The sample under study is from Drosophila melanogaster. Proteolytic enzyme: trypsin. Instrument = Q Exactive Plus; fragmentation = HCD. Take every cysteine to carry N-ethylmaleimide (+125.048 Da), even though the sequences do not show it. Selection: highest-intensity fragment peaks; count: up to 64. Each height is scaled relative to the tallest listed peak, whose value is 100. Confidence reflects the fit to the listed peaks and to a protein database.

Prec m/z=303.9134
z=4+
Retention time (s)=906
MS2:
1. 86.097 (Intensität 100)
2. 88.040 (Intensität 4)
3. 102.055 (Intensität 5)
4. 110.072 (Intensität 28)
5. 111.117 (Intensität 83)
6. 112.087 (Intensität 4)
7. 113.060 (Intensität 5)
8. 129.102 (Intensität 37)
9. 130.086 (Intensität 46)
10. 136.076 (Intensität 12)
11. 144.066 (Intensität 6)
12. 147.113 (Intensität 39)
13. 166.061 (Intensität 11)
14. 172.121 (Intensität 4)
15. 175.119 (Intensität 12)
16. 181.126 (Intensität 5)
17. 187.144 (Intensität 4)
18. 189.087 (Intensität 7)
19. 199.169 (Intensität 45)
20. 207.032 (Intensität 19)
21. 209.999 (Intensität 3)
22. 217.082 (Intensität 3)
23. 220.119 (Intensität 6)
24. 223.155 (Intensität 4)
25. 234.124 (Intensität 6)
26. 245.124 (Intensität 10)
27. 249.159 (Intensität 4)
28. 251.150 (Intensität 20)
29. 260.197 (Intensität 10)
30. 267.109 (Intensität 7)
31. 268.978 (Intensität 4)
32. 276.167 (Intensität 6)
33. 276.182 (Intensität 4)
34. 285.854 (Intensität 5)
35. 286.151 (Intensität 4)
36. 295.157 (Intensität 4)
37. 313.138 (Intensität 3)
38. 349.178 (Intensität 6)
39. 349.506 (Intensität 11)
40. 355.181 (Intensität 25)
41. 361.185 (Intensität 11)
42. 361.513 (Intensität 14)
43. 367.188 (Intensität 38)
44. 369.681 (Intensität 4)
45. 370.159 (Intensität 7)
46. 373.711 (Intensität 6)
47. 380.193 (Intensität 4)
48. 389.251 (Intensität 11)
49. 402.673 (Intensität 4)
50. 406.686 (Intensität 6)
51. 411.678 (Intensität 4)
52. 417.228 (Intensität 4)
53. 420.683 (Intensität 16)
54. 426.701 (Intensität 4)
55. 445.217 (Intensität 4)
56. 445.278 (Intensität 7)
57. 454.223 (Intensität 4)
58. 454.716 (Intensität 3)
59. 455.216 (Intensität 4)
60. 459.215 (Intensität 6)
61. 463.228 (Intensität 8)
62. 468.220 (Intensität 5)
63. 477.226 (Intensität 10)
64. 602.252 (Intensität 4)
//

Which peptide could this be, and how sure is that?
IHESDRNTIK (very high, 99%)

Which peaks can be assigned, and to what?
y1 +K (147.11), y2 +I (260.20), y3^2 +T (181.13), y6^2 +DRN (373.71), y7^2 +S (417.23), y9^3 +HE (367.19), b2 +IH (251.15), b3 +E (380.19), b6^2 +SDR (369.68), b7^2 +N (426.70), b8^2 +T (477.23), y1-18 (129.10), y1-17 (130.09), y3-18^2 (172.12), b8-18^2 (468.22), a2 (223.16), ES-28 internal (189.09), ES internal (217.08), HE internal (267.11), immonium L/I (86.10), immonium D (88.04), immonium E (102.06), immonium H (110.07), immonium R-17 (112.09)

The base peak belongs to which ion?
At m/z 86.097: immonium L/I, corresponding to the immonium ion of leucine or isoleucine.

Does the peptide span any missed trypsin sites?
The chain stayed uncut after R6, which makes 1.

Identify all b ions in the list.
b2, b3, b6, b7 and b8.